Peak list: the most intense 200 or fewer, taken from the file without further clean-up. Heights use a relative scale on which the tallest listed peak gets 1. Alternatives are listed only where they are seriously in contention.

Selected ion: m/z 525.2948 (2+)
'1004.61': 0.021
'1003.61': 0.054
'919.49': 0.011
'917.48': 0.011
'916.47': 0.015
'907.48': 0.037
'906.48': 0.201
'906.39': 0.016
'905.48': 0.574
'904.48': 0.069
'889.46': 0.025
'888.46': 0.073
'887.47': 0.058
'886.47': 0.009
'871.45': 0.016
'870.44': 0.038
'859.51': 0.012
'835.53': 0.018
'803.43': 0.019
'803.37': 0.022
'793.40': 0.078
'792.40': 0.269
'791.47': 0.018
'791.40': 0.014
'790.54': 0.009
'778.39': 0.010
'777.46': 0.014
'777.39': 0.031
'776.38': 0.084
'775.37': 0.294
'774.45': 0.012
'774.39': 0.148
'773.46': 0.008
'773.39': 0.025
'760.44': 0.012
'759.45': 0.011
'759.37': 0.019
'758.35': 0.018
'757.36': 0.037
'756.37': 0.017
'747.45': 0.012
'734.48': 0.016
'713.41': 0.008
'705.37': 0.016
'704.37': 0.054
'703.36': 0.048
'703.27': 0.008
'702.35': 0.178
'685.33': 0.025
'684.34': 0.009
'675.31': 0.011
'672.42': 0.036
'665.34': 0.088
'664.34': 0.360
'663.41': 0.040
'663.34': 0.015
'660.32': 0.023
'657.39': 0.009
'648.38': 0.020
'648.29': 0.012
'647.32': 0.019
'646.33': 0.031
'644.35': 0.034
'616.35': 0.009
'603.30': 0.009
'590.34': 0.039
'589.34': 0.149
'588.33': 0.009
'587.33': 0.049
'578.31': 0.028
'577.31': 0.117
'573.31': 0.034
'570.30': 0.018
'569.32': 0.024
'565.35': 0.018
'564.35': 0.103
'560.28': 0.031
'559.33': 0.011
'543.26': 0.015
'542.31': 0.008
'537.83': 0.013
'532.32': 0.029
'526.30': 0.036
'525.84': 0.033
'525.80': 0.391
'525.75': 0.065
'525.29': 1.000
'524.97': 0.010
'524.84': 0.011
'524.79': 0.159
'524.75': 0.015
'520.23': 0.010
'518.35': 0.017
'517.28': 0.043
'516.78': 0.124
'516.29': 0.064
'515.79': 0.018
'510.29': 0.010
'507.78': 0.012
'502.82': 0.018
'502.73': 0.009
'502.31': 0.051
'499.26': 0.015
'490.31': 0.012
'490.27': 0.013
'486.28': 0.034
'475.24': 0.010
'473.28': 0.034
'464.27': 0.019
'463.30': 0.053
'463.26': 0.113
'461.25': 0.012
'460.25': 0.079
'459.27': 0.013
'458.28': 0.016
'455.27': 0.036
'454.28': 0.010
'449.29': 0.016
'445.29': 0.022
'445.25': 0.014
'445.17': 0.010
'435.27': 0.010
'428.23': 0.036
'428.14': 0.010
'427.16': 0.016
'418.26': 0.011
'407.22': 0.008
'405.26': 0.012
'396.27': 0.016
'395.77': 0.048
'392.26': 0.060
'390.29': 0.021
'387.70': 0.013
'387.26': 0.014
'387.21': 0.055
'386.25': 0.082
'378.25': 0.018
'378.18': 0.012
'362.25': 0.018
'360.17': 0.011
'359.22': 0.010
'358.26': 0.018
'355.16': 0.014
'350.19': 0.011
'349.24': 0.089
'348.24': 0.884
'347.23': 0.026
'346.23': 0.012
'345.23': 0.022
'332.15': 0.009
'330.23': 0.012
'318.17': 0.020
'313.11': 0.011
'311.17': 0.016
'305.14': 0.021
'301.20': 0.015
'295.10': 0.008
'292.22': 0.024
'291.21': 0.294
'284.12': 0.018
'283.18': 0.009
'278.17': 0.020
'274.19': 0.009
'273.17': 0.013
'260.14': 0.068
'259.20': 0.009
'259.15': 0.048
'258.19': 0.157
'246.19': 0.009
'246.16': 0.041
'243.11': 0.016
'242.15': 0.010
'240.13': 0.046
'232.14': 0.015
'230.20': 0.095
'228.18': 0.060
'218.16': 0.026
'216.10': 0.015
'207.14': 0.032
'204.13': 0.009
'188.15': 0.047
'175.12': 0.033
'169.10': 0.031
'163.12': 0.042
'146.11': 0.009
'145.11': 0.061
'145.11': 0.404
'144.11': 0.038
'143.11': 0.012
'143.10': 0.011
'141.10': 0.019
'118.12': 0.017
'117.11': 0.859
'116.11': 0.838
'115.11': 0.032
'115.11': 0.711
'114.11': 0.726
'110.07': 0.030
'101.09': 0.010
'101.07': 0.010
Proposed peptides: {"[iTRAQ4plex]-IQSNDGK[iTRAQ4plex]": "99%"}
Molecular formula: C38[13C]6H76N12[15N]2O15 | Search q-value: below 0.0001 | Source protein: Protein GOLM2 (Golm2, Q6P2L7) | Location: 197-203 | Species: Mus musculus | Observed mass: 1048.575 Da | Residues the ladder does not order: none
Annotated peaks: precursor++ 525.29, y2 348.24, reporter 117.11, reporter 116.11, reporter 114.11, reporter 115.11, cleaved tag 145.11, precursor++ isotope 525.80, y5 664.34, y1 291.21, y6-NH3 775.37, y6 792.40, b5 702.35, b1 258.19, y6-H2O 774.39, precursor-NH3++ 516.78, y4 577.31, y3 463.26, a1 230.20, y2 isotope 349.24, y5 isotope 665.34, y6-NH3 isotope 776.38, b2 386.25, y6 isotope 793.40, precursor-H2O++ 516.29, b4 587.33, b5 isotope 703.36, precursor-NH3++ isotope 517.28, b3-H2O 455.27, precursor++ 2nd isotope 526.30, b3 473.28, reporter 115.11, y4-NH3 560.28, y6-NH3 2nd isotope 777.39, y5-H2O 646.33, y4 isotope 578.31, b5-NH3 685.33, y1 isotope 292.22, b4-H2O 569.32, a3 445.29, y3 isotope 464.27, b6 759.37, y5-NH3 647.32, b4-NH3 570.30, a2 358.26, reporter isotope 118.12, int. QS 216.10, y3-H2O 445.25, b2 isotope 387.26, y6-H2O++ 387.70, y2-H2O 330.23, a4 559.33, y6-NH3 3rd isotope 778.39, Q immonium 101.07, int. QSND 445.17, b4 isotope 588.33, y1-NH3 274.19, cleaved tag isotope 146.11, b1 isotope 259.20, b5-H2O 684.34

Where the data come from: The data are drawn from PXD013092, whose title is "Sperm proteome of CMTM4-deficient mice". The sample is from Mus musculus. Sample details: material: sperm; itraq mix: Cmtm4 knockout and wild type. Digestion was done with trypsin. The peptides were measured on Q Exactive.